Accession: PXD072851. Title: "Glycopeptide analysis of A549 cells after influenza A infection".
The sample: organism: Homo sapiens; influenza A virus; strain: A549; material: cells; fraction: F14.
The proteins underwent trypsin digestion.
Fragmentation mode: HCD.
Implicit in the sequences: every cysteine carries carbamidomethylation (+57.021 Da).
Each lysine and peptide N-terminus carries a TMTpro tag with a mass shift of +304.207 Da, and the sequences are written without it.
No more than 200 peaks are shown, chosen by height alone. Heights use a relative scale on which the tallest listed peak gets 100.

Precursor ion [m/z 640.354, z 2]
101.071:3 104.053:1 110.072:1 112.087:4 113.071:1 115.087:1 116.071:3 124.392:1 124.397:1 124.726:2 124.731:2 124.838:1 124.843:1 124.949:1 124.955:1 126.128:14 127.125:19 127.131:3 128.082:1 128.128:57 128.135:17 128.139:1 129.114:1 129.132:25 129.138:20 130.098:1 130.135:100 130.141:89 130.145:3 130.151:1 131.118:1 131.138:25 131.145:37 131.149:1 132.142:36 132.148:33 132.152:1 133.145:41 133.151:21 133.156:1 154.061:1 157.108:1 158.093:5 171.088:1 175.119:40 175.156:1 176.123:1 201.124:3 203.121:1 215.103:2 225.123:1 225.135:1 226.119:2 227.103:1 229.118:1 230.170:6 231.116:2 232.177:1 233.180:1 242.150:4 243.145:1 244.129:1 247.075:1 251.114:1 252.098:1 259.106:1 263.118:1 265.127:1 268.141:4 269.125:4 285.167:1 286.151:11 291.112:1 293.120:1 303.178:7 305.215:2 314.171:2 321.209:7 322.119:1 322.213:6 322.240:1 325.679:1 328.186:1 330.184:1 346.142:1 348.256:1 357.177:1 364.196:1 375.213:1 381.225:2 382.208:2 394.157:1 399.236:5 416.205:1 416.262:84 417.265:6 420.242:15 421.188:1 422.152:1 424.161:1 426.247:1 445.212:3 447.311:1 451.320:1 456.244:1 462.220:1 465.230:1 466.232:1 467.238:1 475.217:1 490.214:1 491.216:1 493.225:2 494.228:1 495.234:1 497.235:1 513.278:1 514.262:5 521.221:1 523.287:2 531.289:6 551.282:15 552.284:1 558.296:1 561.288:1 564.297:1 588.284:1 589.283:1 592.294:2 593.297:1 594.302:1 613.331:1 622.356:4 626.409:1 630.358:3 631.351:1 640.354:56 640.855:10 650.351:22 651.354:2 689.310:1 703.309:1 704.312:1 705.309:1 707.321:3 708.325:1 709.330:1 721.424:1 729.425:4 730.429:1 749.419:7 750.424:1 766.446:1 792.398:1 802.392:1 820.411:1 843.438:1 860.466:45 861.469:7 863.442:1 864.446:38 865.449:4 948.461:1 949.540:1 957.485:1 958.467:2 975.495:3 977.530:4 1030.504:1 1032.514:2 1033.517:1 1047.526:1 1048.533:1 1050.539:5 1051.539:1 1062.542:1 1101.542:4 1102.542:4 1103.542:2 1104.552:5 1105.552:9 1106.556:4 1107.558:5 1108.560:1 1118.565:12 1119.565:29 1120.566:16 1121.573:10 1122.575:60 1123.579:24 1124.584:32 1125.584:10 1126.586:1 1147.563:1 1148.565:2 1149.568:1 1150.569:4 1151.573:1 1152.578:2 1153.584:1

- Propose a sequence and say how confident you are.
  DMVVDIQR (99%)

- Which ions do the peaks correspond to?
  y1 175.119
y2 303.178
y3 416.262
y4 531.289
y5 630.358
y6 729.425
y7 860.466
b1 420.242
b2 551.282
b3 650.351
b4 749.419
b5 864.446
b6 977.530
y1-H2O 157.108
y1-NH3 158.093
y2-H2O 285.167
y2-NH3 286.151
y3-NH3 399.236
y4-H2O 513.278
y4-NH3 514.262
y5-NH3 613.331
y7-NH3 843.438
a2 523.287
a3 622.356
a4 721.424
a6 949.540
precursor-H2O 2+ 631.351
precursor 2+ 640.354
internal DI-CO 201.124
internal MV-CO 203.121
internal VD 215.103
internal DI 229.118
internal MV 231.116
internal IQ 242.150
internal VVD 314.171
internal VDI 328.186
internal MVV 330.184
internal DIQ 357.177
internal MVVD 445.212
internal VDIQ 456.244
Q immonium 101.071
M immonium 104.053
R-NH3 immonium 112.087
R immonium 129.114
tag ion 305.215
reporter ion 126.128
reporter ion 127.125
reporter ion 127.131
reporter ion 128.128
reporter ion 128.135
reporter ion 128.139
reporter ion 129.132
reporter ion 129.138
reporter ion 130.135
reporter ion 130.141
reporter ion 130.145
reporter ion 131.138
reporter ion 131.145
reporter ion 131.149
reporter ion 132.142
reporter ion 132.148
reporter ion 132.152
reporter ion 133.145
reporter ion 133.151
reporter ion 133.156
y1 iso1 176.123
y3 iso1 417.265
b2 iso1 552.284
precursor 2+ iso1 640.855
b3 iso1 651.354
y6 iso1 730.429
b4 iso1 750.424
y7 iso1 861.469
b5 iso1 865.449

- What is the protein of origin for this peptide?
  Nuclear migration protein nudC (NUDC, Q9Y266, Homo sapiens), residues 197 to 204.

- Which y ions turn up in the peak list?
  y1, y2, y3, y4, y5, y6 and y7.

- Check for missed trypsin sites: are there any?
  Count: 0.

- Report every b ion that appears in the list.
  b1, b2, b3, b4, b5 and b6.